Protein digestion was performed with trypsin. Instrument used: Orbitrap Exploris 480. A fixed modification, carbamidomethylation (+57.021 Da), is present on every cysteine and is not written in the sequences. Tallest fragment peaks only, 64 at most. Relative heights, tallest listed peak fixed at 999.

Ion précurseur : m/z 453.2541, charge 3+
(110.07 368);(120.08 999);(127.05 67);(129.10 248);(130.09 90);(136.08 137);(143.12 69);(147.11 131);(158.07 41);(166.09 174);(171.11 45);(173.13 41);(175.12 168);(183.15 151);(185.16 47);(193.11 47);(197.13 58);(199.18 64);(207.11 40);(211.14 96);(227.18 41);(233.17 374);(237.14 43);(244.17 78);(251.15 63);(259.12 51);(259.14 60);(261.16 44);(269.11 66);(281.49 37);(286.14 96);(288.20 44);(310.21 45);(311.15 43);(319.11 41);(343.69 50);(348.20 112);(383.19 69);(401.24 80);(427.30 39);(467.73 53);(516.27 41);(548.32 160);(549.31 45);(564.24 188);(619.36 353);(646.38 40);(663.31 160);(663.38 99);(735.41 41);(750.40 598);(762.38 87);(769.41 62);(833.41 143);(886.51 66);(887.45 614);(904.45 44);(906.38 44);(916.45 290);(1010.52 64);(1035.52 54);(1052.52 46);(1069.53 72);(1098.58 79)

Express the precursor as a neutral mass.
By the relation M = (m/z − 1.00728) × 3, M is 1356.740 Da.

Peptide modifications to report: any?
Modifications to report: none.

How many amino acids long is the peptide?
Residue count: 11.

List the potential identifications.
FIPLHMAPYLR
Reliability: near certain, 99%

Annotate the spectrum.
mz,ion
110.07,Imm-H
120.08,Imm-F
136.08,Imm-Y
175.12,y1
183.15,internal IP-CO
211.14,internal IP
233.17,a2
251.15,internal LH
261.16,b2
269.11,internal HM
288.20,y2
348.20,internal PLH
548.32,y4
549.31,y9++
619.36,y5
750.40,y6
887.45,y7

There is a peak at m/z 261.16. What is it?
The ion at m/z 261.16 is b2, corresponding to the first 2 residues (FI), charge 1+.

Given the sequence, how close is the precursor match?
The mass error is +2.1 ppm, as the calculated m/z is 453.2532.